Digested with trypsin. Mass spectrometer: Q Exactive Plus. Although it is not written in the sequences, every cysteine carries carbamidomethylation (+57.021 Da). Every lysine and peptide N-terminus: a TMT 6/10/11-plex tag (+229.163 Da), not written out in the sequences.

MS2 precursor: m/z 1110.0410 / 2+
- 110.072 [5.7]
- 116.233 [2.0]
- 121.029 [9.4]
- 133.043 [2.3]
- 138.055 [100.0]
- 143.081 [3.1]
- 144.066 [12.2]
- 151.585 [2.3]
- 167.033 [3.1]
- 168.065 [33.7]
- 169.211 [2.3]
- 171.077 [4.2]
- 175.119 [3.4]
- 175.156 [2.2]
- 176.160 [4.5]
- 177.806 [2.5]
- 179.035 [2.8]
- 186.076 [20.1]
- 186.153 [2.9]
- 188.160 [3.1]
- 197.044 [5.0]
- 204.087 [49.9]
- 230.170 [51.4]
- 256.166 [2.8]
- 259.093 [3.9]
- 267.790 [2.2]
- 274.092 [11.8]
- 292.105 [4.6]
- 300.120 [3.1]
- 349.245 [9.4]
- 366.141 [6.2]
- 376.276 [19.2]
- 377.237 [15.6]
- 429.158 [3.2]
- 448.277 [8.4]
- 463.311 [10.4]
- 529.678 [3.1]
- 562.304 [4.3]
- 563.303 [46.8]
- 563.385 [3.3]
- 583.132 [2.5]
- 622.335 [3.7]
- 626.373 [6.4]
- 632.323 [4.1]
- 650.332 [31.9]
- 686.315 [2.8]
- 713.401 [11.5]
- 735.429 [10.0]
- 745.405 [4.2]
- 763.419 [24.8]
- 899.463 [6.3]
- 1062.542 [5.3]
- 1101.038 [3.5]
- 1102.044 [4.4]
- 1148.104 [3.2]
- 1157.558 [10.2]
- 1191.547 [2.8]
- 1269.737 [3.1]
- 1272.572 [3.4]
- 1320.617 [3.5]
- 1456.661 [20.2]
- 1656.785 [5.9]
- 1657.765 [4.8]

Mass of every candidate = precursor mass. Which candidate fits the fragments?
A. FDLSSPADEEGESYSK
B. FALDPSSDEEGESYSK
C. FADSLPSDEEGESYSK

C
b and y ions matched to peaks: 10 for A, 11 for B and 16 for C.

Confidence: 99%
Ions assigned: 230.17 -> tag ion, 300.12 -> internal PSD, 349.25 -> a1, 376.28 -> y1, 377.24 -> b1, 448.28 -> b2, 463.31 -> y2, 563.30 -> b3, 622.34 -> a4, 626.37 -> y3, 632.32 -> b4-H2O, 650.33 -> b4, 713.40 -> y4, 735.43 -> a5, 745.41 -> b5-H2O, 763.42 -> b5, 899.46 -> y6, 1062.54 -> b8, 1101.04 -> p-H2O++, 1157.56 -> y8, 1272.57 -> y9, 1320.62 -> b10, 1456.66 -> y11, 1656.79 -> y13